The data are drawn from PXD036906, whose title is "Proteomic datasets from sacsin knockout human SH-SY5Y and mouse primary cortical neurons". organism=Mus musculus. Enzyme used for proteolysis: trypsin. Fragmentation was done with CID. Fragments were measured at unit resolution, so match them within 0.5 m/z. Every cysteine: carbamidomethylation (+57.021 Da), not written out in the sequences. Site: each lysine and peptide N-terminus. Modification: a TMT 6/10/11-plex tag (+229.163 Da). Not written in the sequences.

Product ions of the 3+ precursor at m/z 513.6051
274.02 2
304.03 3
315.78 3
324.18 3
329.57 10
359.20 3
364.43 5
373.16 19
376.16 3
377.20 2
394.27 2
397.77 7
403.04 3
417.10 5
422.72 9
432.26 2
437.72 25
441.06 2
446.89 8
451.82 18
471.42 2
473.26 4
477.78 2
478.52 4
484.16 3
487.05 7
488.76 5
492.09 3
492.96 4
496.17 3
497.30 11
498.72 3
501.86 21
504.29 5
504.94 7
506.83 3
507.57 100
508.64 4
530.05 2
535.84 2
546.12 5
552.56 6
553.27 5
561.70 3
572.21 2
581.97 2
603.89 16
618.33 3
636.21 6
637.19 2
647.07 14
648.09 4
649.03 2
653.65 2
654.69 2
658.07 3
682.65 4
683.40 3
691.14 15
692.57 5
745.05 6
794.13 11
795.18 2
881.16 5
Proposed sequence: VSNQSFTEIER (firm, 99%)
Modifications: only the fixed ones
Chemical formula: C63[13C]4H108N17[15N]O23
Bond coverage: 7 of 10
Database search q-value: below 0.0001
Source protein: ADP-ribosylation factor GTPase-activating protein 2 (Arfgap2, Q99K28)
Residues: 235-245
Assignments: 304.03 -> y2+; 329.57 -> b4++; 373.16 -> b5++; 417.10 -> y3+; 437.72 -> b6-H2O++; 497.30 -> b7++; 507.57 -> parent-H2O+++; 530.05 -> b3+; 546.12 -> y4+; 647.07 -> y5+; 648.09 -> y5+ M+1; 658.07 -> b4+; 794.13 -> y6+; 795.18 -> y6+ M+1; 881.16 -> y7+